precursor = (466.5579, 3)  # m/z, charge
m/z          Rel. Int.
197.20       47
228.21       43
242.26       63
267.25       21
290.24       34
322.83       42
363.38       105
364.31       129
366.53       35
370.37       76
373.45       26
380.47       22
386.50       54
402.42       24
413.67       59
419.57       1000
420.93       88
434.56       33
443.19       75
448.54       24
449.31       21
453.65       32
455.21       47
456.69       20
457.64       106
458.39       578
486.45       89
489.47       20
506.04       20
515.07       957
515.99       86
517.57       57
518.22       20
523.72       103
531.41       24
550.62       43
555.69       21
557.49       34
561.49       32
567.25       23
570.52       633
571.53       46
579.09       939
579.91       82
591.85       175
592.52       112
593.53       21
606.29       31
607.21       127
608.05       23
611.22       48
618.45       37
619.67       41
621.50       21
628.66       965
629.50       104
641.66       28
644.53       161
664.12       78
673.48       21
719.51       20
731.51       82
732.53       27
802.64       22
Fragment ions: 242.26: b3, 363.38: y7(2+), 419.57: y12(3+), 420.93: y8(2+), 486.45: y9(2+), 515.07: y10(2+), 531.41: y5, 579.09: y11(2+), 628.66: y12(2+)
Putative peptide: AAVQGMDGHELGGR
Confidence: 99%
Mods: none; Elemental formula: C56H92N20O20S; Monoisotopic mass: 1396.6517 Da; Bond coverage: 7 of 13; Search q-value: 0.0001

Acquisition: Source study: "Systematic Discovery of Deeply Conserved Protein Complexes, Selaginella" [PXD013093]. The biological material was derived from Selaginella moellendorffii. Sample conditions: run type: fraction series; material: green tissue; extract: native protein extract, size exclusion chromatography; fraction: SEC fraction 26. Proteins were proteolysed with trypsin. Analysis was carried out on Orbitrap Fusion Lumos. Fragment tolerance: 0.5 m/z.